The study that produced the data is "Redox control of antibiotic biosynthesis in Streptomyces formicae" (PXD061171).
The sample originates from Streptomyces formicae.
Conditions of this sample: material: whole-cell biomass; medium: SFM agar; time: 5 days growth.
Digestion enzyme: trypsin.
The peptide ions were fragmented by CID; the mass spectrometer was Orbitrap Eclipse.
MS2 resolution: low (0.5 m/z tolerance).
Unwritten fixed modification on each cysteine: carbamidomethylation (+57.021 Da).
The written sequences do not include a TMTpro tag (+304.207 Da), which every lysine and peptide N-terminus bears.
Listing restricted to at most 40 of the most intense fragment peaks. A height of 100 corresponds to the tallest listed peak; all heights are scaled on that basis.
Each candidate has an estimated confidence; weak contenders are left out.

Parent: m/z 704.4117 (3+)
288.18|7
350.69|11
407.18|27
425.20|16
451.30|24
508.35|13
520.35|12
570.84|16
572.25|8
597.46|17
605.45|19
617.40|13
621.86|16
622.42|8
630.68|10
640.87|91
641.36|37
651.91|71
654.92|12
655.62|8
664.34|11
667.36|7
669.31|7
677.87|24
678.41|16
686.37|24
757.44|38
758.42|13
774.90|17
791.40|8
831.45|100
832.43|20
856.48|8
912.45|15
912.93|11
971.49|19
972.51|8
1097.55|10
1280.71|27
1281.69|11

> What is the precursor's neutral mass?
The m/z less the proton mass (1.00728), all multiplied by 3, is 2110.213 Da.

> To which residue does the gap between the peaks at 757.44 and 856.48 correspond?
gap=99.04; residue=valine (V); residue mass=99.07

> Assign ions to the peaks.
288.18 y2, 520.35 b2, 570.84 b8(2+), 597.46 y5, 617.40 b3, 640.87 y11(2+), 677.87 b10(2+), 757.44 y6, 758.42 y6+i, 831.45 b5, 832.43 b5+i, 856.48 y7, 912.45 b14(2+), 971.49 y8, 972.51 y8+i, 1280.71 y11, 1281.69 y11+i

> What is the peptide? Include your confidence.
SQPTIPVLDVCPIVLR, 99%

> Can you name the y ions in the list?
y2, y5, y6, y7, y8 and y11.